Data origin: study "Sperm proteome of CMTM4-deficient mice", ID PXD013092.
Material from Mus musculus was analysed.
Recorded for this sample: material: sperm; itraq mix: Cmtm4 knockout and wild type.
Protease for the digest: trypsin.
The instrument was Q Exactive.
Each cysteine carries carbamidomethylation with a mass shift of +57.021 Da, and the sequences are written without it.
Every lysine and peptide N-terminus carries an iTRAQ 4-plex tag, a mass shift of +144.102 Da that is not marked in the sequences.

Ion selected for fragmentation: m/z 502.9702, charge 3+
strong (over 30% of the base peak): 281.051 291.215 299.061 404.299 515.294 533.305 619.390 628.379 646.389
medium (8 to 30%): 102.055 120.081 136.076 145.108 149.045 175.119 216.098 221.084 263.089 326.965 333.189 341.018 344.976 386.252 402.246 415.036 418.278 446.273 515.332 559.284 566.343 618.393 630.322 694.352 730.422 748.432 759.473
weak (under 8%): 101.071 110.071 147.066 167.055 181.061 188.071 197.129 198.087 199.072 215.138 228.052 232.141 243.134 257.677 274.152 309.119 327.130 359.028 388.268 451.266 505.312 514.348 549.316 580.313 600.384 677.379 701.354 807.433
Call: STLSLLESQIK - 0.99
Modified residues: only the fixed ones
Monoisotopic mass: 1505.8908 Da
Mass error: -1.4 ppm
Cleavages seen: 9 of 10
Protein match: Coiled-coil domain-containing protein 39 (Ccdc39, Q9D5Y1)
Observed mass: 1505.889 Da
Order taken from the database: S8-Q9
Ion assignments: Q immonium at 101.071 | E immonium at 102.055 | intact tag at 145.108 | internal TL-H2O at 197.129 | internal SQ-H2O at 198.087 | internal TL at 215.138 | internal SQ at 216.098 | b1 at 232.141 | internal LE at 243.134 | y1 at 291.215 | b2 at 333.189 | y2 at 404.299 | a3 at 418.278 | b3 at 446.273 | a4 at 505.312 | y3-H2O at 514.348 | b4-H2O at 515.294 | y3-NH3 at 515.332 | b4 at 533.305 | a5 at 618.393 | y4 at 619.390 | b5-H2O at 628.379 | b5 at 646.389 | y5-H2O at 730.422 | y5 at 748.432 | b6 at 759.473